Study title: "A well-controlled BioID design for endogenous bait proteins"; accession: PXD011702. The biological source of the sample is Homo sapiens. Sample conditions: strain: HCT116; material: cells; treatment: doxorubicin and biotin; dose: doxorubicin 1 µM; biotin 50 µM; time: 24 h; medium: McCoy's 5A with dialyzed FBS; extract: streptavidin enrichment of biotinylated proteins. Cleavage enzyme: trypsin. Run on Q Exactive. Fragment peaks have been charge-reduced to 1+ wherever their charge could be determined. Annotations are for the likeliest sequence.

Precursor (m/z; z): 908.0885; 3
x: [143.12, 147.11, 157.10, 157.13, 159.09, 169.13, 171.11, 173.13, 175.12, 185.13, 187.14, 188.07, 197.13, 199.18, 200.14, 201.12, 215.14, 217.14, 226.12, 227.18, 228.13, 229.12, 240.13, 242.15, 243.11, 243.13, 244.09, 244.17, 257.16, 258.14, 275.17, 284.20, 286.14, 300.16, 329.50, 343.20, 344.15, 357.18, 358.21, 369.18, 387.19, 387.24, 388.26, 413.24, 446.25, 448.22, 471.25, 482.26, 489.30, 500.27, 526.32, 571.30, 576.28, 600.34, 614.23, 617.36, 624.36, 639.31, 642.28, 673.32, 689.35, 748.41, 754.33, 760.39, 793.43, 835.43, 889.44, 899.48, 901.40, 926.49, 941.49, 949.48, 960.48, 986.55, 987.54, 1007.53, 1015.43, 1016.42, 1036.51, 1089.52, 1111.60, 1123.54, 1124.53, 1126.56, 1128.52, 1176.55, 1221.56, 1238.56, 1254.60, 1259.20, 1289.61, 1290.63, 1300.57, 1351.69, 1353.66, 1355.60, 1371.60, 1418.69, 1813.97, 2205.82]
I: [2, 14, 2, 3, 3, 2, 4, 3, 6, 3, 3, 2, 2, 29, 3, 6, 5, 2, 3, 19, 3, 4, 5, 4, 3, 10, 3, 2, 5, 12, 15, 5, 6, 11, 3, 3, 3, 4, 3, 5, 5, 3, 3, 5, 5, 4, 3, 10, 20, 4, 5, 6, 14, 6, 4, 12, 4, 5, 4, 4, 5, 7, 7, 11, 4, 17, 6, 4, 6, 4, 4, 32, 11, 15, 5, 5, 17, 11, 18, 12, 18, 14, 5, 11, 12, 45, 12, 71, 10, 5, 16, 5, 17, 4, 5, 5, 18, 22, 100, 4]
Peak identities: 143.12: int LG-CO; 147.11: y1; 157.13: int AL-CO; 171.11: int LG; 185.13: int AL; 187.14: int TI-CO; 197.13: int TI-H2O; 199.18: a2; 200.14: int NL-CO; 201.12: int LD-CO; 215.14: int TI; 227.18: b2; 228.13: int NL; 229.12: int LD; 242.15: int IQ; 243.13: int LE; 244.09: int GDA; 257.16: y2-H2O; 258.14: y2-NH3; 275.17: y2; 286.14: int LGD; 300.16: int DAL; 343.20: int QTI; 357.18: int LGDA; 387.19: int ALDS; 388.26: y3; 471.25: b4; 489.30: y4; 600.34: y5-NH3; 617.36: y5; 639.31: b6; 748.41: y6; 754.33: b7; 835.43: y7; 901.40: b8; 949.48: y8; 1015.43: b9; 1036.51: y9; 1123.54: y10; 1128.52: b10; 1221.56: y11-NH3; 1238.56: y11; 1300.57: b12; 1371.60: b13
Top candidate: LLEDGE(-h2o)DFNLGDALDSSNSMQTIQK [0.45]; or LLEDGED(-h2o)FNLGDALDSSNSMQTIQK [0.25]; or LLED(-h2o)GEDFNLGDALDSSNSMQTIQK [0.10]; or LLE(-h2o)DGEDFNLGDALDSSNSMQTIQK [0.05]
These differ only in where the modification sits.
Protein's organism: Homo sapiens
Neutral mass: 2721.244 Da